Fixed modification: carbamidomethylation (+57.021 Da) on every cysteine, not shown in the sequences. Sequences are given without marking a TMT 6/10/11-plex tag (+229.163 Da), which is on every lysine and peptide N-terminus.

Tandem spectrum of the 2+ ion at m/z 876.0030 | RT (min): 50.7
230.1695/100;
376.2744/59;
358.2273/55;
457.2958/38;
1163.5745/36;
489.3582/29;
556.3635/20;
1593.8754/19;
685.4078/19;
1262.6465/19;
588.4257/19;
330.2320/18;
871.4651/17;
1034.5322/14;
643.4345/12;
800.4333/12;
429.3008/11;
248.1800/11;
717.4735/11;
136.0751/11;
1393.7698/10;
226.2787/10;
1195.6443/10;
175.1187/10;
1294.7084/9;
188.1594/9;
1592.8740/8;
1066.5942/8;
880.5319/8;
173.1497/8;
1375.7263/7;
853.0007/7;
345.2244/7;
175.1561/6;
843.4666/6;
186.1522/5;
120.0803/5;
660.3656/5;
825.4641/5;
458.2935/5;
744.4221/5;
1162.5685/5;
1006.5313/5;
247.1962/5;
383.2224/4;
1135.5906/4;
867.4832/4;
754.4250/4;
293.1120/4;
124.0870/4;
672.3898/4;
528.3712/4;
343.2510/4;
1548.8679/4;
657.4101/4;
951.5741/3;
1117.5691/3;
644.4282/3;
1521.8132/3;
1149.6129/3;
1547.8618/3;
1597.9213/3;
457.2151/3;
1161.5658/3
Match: QVVES(fo)AYEVIK (strong)
Elemental formula: C74[13C]8H133N15[15N]2O24
Calculated mass: 1749.9918 Da
Backbone bonds with an ion: 10 of 10
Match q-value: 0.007
Protein's organism: Homo sapiens
Order taken from the database: none
Fragment matches:
- 230.1695: intact tag
- 376.2744: y1+
- 358.2273: b1+
- 457.2958: b2+
- 1163.5745: b8+
- 489.3582: y2+
- 556.3635: b3+
- 685.4078: b4+
- 1262.6465: b9+
- 588.4257: y3+
- 330.2320: a1+
- 871.4651: b6+
- 1034.5322: b7+
- 800.4333: b5+
- 429.3008: a2+
- 717.4735: y4+
- 136.0751: immonium Y
- 1393.7698: y10+
- 1195.6443: y8+
- 1294.7084: y9+
- 1066.5942: y7+
- 880.5319: y5+
- 1375.7263: b10+
- 1006.5313: a7+
- 867.4832: p-NH3++
- 293.1120: YE internal
- 528.3712: a3+
- 657.4101: a4+
- 951.5741: y6+

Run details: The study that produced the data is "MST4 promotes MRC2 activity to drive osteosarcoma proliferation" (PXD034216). The sample under study is from Homo sapiens. Sample details: strain: SaOS-2; material: osteosarcoma cells; tmt mix: MST4 overexpression and empty vector control, three replicates each. Digestion was done with trypsin. Tandem mass spectra were obtained on Orbitrap Fusion by means of HCD fragmentation.